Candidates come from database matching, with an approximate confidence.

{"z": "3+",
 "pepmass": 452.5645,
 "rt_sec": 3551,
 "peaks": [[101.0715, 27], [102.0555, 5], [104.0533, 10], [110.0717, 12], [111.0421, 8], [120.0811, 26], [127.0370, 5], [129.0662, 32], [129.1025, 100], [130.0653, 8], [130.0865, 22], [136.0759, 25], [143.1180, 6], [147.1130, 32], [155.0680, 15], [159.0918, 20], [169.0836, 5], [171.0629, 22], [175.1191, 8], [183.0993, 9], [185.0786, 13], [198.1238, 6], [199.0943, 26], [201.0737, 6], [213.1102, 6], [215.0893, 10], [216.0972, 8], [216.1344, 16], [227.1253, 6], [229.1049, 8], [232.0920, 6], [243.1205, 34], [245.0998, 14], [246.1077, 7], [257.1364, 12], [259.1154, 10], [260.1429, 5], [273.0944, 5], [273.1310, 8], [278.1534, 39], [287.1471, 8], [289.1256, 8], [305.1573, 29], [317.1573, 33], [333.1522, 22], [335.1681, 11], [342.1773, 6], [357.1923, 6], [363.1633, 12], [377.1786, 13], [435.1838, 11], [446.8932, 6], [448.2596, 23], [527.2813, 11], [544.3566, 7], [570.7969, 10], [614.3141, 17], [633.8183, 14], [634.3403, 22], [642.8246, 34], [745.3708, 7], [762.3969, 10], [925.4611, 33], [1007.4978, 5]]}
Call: AGSSKYQWGIMK
Match confidence: firm, 99%
Modified residues: none | Chemical formula: C61H94N16O17S | Precursor mass error: +1.0 ppm | Taxon: Homo sapiens | Neutral mass: 1354.672 Da | Residues the ladder does not order: G9-I10
Labelled peaks: y1-H2O 129.1025, y2 278.1534, y11²⁺ 642.8246, y7 925.4611, b2 129.0662, y1 147.1130, a2 101.0715, Imm-Y 136.0759, y4 448.2596, y5 634.3403, y1-NH3 130.0865, Imm-W 159.0918, y10²⁺ 614.3141, int SK 216.1344, y11-H2O²⁺ 633.8183, y8²⁺ 527.2813, Imm-M 104.0533, y9²⁺ 570.7969, y6 762.3969, b3 216.0972, y6-NH3 745.3708, parent-NH3³⁺ 446.8932, int SK-H2O 198.1238, int WGI 357.1923, int GSS 232.0920, y2-H2O 260.1429

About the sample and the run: Organism of origin: Homo sapiens. Experimental condition: strain: K562; material: cytoplasmic fraction; extract: total protein; method: nanoLC-MS/MS Q Exactive Plus, data-dependent. The proteins underwent trypsin digestion. For these spectra the fragmentation method was HCD.